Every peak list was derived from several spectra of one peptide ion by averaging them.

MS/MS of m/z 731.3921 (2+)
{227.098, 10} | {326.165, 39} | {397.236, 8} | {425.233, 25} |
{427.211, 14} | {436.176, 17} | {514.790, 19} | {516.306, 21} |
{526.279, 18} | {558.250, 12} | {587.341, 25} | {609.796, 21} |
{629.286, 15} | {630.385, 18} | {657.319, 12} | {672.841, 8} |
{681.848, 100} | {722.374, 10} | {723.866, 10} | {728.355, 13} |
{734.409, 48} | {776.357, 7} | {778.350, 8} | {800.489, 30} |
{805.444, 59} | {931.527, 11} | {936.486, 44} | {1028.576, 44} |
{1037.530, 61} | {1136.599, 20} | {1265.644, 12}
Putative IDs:
1. VPEVTMAFAGGAALK (confidence 99%)
Formula: C66H108N16O19S; Calculated mass: 1460.7697 Da; Share of listed intensity explained: 76%; Cleavages seen: 9 of 14; Residues whose order the peaks leave open: G10-K15
Ion assignments: {"y_6": 516.306, "y_7": 587.341, "y_8": 734.409, "y_9": 805.444, "y_10": 936.486, "y_11": 1037.530, "y_12": 1136.599, "y_13": 1265.644, "y_14²⁺": 681.848, "b_3": 326.165, "b_4": 425.233, "b_5": 526.279, "b_6": 657.319, "b_7": 728.355, "y_14-H2O²⁺": 672.841, "a_4": 397.236, "parent-H2O²⁺": 722.374, "int PE": 227.098, "int PEVT": 427.211, "int PEVTM": 558.250, "int PEVTMA": 629.286}

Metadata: The sample is from Zea mays. Fragmented by CID.